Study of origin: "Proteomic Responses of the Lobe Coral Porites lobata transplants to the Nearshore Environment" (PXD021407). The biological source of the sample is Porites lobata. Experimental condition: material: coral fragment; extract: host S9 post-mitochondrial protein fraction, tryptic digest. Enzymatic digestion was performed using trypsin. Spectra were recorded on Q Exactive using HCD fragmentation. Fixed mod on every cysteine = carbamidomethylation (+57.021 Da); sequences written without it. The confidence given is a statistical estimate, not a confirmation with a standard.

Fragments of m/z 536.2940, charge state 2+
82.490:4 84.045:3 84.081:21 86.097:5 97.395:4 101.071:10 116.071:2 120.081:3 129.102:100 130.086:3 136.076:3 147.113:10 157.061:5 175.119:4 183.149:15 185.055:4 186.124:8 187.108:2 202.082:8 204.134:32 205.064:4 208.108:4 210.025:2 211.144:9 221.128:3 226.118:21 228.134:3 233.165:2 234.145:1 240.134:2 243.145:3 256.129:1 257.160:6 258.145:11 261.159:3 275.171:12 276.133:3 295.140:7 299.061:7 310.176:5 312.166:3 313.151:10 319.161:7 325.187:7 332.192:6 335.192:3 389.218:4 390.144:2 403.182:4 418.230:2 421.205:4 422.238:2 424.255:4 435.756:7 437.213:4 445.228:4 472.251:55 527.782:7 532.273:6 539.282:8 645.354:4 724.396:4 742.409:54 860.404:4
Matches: {"SNKPINVDGK": "99%"}
Mods: none
Mass error: +1.3 ppm
Cleavages seen: 8 of 9
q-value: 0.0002
Source protein: Glucose-6-phosphate isomerase (PLOB_00034499, A0ABN8P0V6)
Position in protein: 107-116
Species: Porites lobata
Observed mass: 1070.573 Da
Residues the ladder does not order: S1-N2
Fragment assignments: {"y1": 147.113, "y2": 204.134, "y3": 319.161, "y4": 418.230, "y5": 532.273, "y6": 645.354, "y7": 742.409, "y8 2+": 435.756, "b2": 202.082, "y1-H2O": 129.102, "y1-NH3": 130.086, "y2-H2O": 186.124, "y2-NH3": 187.108, "y7-H2O": 724.396, "b2-NH3": 185.055, "b3-H2O": 312.166, "b3-NH3": 313.151, "parent-NH3 2+": 527.782, "PIN internal": 325.187, "PINV internal": 424.255, "PINVD internal": 539.282, "imm K-NH3": 84.081, "imm L/I": 86.097}